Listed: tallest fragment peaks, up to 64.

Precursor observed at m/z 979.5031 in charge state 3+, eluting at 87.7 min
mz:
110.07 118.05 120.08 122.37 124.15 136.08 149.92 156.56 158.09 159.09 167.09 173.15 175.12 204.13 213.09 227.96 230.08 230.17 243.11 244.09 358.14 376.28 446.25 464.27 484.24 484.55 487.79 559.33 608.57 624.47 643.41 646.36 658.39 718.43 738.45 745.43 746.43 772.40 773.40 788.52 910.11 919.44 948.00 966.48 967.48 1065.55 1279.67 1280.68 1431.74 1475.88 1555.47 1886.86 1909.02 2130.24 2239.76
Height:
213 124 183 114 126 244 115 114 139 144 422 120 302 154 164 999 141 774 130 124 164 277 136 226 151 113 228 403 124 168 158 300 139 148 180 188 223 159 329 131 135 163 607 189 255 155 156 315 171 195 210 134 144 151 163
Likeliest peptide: (+229.16)-SELSVNQDNDNLVTLVH(+57.02)TVSFYR
Confidence: weak
Labelled peaks: 110.07 imm H; 120.08 imm F; 136.08 imm Y; 158.09 y1-NH3; 175.12 y1; 230.17 whole tag; 358.14 internal NQD; 446.25 b2; 559.33 b3; 646.36 b4; 745.43 b5; 746.43 y12++; 772.40 y6; 966.48 y7; 1065.55 y8; 1279.67 y10

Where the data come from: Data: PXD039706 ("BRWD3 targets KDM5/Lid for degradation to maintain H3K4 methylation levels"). Source species: Drosophila melanogaster. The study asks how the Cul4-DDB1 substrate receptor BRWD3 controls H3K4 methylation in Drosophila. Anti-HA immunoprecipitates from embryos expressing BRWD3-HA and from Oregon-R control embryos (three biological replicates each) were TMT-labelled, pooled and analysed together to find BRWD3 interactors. Experimental condition: material: embryos; time: 18-24 h after egg laying; extract: anti-HA immunoprecipitation; mixed conditions: BRWD3-HA IP and Oregon-R control IP, 3 replicates each. Proteins were proteolysed with trypsin. The instrument was Orbitrap Fusion, and the fragmentation method was HCD.